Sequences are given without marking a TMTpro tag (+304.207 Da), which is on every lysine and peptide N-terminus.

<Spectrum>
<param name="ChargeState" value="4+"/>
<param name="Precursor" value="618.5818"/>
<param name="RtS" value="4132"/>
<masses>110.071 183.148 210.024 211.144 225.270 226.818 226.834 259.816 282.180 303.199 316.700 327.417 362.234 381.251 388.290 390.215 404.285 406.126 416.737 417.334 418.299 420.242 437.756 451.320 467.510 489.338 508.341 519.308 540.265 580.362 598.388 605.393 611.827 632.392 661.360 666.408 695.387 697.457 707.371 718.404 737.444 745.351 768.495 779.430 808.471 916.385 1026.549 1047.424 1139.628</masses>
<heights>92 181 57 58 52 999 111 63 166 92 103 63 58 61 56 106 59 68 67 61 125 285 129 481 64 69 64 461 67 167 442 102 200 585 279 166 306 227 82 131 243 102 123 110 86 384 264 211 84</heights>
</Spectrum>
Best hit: DVLM(+15.99)EEIVANYHANTK, probability 0.99
Chemical formula: C96[13C]14H177N23[15N]4O34S | Calculated monoisotopic mass: 2470.3023 Da | Mass error: -1.7 ppm | Backbone bonds with an ion: 10 of 15 | Observed mass: 2470.298 Da | Stretches of unproven order: E5-I7, A9-Y11, N14-T15
Ion assignments:
- imm. H, 110.071
- M(+15.99)EE internal, 406.126
- b1, 420.242
- y5²⁺, 437.756
- y1, 451.320
- b2, 519.308
- y8²⁺, 611.827
- b3, 632.392
- y9²⁺, 661.360
- y3, 666.408
- y4, 737.444
- b4, 779.430
- y15²⁺, 1026.549

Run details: Proteolysis: trypsin. The instrument used was Orbitrap Fusion Lumos.